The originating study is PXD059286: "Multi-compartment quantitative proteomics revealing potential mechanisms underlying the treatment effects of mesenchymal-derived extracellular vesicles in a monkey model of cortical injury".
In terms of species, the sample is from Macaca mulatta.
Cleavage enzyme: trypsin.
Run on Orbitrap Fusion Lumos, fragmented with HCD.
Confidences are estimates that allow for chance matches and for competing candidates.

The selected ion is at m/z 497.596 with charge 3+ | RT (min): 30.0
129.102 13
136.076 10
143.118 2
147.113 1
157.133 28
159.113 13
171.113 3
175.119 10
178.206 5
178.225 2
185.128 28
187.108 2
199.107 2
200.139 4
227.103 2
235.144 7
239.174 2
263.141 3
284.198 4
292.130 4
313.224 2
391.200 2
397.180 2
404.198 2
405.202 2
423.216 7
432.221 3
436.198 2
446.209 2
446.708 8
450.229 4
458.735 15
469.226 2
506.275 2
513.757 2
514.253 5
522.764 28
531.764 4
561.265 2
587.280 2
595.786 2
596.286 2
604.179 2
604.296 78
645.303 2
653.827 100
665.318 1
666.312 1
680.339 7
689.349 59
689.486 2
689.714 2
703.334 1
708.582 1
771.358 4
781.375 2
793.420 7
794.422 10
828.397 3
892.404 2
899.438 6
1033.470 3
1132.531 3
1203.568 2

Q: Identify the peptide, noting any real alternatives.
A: LAVYQAGAREGAER
Chance of being right: 0.99

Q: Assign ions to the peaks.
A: 175.119: y1 +R, 432.221: y4 +GAE, 561.265: y5 +E, 423.216: y8²⁺ +GAR, 458.735: y9²⁺ +A, 522.764: y10²⁺ +Q, 604.296: y11²⁺ +Y, 653.827: y12²⁺ +V, 689.349: y13²⁺ +A, 185.128: b2 +LA, 284.198: b3 +V, 828.397: y8-NH3, 899.438: y9-NH3, 513.757: y10-H2O²⁺, 514.253: y10-NH3²⁺, 595.786: y11-NH3²⁺, 680.339: y13-H2O²⁺, 157.133: a2, 143.118: AV-CO internal, 171.113: AV internal, 235.144: VY-CO internal, 263.141: VY internal, 292.130: YQ internal, 391.200: VYQ internal, 136.076: immonium Y, 596.286: y11-NH3²⁺+i

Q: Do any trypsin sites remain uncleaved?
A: 1, namely after R9.

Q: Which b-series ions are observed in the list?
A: b2 and b3.